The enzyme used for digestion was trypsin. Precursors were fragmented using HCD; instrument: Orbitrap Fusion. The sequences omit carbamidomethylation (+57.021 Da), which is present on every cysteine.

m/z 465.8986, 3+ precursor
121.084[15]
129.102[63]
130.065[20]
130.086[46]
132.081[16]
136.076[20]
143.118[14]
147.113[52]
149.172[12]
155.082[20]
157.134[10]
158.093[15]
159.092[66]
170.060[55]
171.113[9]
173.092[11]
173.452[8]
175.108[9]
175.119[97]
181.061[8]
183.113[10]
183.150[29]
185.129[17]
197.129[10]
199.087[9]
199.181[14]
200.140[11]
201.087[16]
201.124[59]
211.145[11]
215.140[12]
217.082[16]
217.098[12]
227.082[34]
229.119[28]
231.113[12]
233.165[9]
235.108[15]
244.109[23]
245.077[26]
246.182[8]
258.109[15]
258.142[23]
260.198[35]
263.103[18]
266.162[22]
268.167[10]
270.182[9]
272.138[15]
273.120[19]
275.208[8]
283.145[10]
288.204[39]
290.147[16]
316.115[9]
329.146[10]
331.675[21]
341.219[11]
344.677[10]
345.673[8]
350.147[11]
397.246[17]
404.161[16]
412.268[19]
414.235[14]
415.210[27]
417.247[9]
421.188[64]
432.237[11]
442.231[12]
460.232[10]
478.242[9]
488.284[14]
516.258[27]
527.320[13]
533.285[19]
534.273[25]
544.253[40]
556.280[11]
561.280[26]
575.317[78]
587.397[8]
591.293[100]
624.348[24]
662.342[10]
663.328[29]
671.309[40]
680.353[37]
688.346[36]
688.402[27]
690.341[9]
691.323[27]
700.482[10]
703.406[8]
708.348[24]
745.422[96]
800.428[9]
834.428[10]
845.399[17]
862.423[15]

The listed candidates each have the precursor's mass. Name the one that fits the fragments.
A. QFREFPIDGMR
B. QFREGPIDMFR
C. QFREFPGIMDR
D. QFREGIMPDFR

Candidate C: QFREFPGIMDR.

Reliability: 99%
Matched peaks: 158.09 (y1-NH3), 175.12 (y1), 268.17 (int PGI), 272.14 (y2-H2O), 273.12 (y2-NH3), 290.15 (y2), 344.68 (y6 2+), 345.67 (b5-H2O 2+), 404.16 (y3-NH3), 415.21 (b3-NH3), 421.19 (y3), 432.24 (b3), 516.26 (y4-H2O), 533.29 (a4), 534.27 (y4), 544.25 (b4-NH3), 561.28 (b4), 591.29 (y5), 680.35 (a5), 688.35 (y6), 690.34 (b5-H2O), 691.32 (b5-NH3), 708.35 (b5), 834.43 (a7), 845.40 (b7-NH3), 862.42 (b7)